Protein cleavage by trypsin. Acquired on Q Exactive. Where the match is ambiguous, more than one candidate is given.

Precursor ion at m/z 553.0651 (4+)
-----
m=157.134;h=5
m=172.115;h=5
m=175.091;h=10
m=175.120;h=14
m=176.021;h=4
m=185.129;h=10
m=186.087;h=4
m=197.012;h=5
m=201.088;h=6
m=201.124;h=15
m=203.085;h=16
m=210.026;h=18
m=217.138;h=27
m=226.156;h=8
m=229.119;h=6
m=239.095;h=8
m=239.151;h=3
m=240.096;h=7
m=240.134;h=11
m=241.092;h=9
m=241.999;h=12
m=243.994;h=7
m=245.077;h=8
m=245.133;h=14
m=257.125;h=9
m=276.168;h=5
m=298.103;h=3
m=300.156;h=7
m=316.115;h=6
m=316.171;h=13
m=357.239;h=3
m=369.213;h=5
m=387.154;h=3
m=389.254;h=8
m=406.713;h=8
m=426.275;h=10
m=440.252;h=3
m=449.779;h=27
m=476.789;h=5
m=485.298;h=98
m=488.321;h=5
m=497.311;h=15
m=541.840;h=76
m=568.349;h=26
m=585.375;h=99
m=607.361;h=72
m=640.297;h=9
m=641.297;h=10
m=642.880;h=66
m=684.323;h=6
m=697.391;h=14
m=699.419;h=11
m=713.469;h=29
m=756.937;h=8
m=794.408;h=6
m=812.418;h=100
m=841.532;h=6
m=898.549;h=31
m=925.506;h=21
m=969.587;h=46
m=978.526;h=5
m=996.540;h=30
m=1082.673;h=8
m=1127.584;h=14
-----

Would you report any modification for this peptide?
No, nothing to report.

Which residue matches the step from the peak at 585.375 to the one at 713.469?
The gap equals 128.094 and corresponds to lysine (K), which has a residue mass of 128.095.

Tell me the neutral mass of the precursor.
A neutral mass of 2208.231 Da follows from (m/z − 1.00728) × 4.

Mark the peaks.
  175.120 y1
  276.168 y2
  389.254 y3
  488.321 y4
  585.375 y5
  713.469 y6
  357.239 y6^2
  841.532 y7
  898.549 y8
  449.779 y8^2
  969.587 y9
  485.298 y9^2
  1082.673 y10
  541.840 y10^2
  607.361 y11^2
  642.880 y12^2
  699.419 y13^2
  756.937 y14^2
  226.156 b2
  426.275 b4
  497.311 b5
  568.349 b6
  697.391 b7
  812.418 b8
  406.713 b8^2
  925.506 b9
  996.540 b10
  1127.584 b11
  476.789 y9-17^2
  794.408 b8-18
  978.526 b10-18
  157.134 internal LA-28
  175.091 internal AM-28
  185.129 internal LA
  186.087 internal GQ
  201.088 internal AE
  201.124 internal TV
  203.085 internal AM
  217.138 internal MI-28
  229.119 internal DL
  245.077 internal ED
  245.133 internal MI
  257.125 internal AGQ
  298.103 internal AED-18
  300.156 internal DLA
  316.115 internal AED
  316.171 internal LAM
  369.213 internal PTVA
  387.154 internal AAED
  440.252 internal PTVAA

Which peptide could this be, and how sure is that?
KPTVAAEDLAMIAGQKPVITR
ID confidence: 0.99

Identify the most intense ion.
Assignment for m/z 812.418: b8, i.e. the first 8 residues (KPTVAAED), charge 1+.

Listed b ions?
b2, b4, b5, b6, b7, b8, b9, b10 and b11.

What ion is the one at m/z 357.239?
What appears at m/z 357.239 is y6^2, namely the last 6 residues (KPVITR), charge 2+.

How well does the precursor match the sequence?
Computed m/z 553.0648, giving +0.6 ppm error.